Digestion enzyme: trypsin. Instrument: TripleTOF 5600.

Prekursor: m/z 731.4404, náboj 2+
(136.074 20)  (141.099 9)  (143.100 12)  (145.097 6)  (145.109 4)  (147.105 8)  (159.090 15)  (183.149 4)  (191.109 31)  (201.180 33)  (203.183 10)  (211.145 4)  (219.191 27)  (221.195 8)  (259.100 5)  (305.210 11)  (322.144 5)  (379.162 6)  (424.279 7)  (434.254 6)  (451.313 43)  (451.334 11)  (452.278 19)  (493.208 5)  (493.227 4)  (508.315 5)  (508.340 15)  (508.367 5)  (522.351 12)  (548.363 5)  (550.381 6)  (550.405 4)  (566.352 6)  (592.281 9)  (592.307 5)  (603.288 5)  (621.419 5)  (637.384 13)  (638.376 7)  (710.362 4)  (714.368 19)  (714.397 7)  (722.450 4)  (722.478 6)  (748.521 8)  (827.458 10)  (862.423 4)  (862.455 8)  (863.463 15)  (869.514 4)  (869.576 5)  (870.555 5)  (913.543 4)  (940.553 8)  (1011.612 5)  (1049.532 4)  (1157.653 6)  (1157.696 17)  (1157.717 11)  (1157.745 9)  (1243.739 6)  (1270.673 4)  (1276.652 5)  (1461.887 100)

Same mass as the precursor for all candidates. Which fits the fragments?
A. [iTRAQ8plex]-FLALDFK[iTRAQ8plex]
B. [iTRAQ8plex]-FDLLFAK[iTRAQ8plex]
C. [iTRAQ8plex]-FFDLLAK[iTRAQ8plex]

C. b and y ions matched: 2 for A, 4 for B and 7 for C.

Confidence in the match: firm, 99%
Ions assigned: 305.210: intact tag; 424.279: a1; 451.313: y1; 452.278: b1; 522.351: y2; 714.368: b3; 722.450: parent-H2O^2+; 748.521: y4; 827.458: b4; 940.553: b5; 1461.887: parent